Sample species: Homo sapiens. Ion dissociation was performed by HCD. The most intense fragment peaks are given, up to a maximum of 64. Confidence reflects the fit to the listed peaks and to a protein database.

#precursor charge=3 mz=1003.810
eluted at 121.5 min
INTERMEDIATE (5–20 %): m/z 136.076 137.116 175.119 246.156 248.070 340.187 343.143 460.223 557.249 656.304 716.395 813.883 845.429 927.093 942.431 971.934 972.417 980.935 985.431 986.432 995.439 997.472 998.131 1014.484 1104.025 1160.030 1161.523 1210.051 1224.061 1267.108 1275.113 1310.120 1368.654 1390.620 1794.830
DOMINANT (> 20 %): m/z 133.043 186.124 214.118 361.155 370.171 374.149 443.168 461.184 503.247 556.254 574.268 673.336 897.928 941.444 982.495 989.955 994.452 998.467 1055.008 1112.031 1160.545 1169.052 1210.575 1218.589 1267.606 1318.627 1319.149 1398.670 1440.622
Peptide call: NVC[+57.0215]SLVNNLNSPAEETGEVHEEELVAR
Estimated confidence: 99%
PTMs: carbamidomethylation on C3
Monoisotopic mass: 3008.4145 Da
Matched intensity: 76%
Protein match: Neurotensin/neuromedin N (NTS, P30990)
Residues whose order the peaks leave open: N1-V2, P12-A13, G17-V19, E22-V25
Matched peaks: 133.043 imm C(cam), 175.119 y1, 186.124 a2, 214.118 b2, 246.156 y2, 248.070 int(C[+57.0215]S), 343.143 int(C[+57.0215]SL-H2O), 361.155 int(C[+57.0215]SL), 370.171 int(NSPA), 374.149 b3, 443.168 b4-H2O, 460.223 int(VC[+57.0215]SL), 461.184 b4, 556.254 b5-H2O, 557.249 b5-NH3, 574.268 b5, 656.304 b6-NH3, 673.336 b6, 716.395 y6, 813.883 y14(2+), 845.429 y7, 897.928 y16(2+), 941.444 y17(2+), 982.495 y8, 989.955 y18-NH3(2+), 997.472 b9-NH3, 998.131 parent-NH3(3+), 998.467 y18(2+), 1014.484 b9, 1055.008 y19(2+), 1112.031 y20(2+), 1160.030 y21-H2O(2+), 1160.545 y21-NH3(2+), 1169.052 y21(2+), 1210.051 y22-NH3(2+), 1218.589 y22(2+), 1267.606 y11, 1275.113 y23(2+), 1310.120 y24-NH3(2+), 1318.627 y24(2+), 1368.654 y12, 1398.670 y25(2+), 1794.830 y16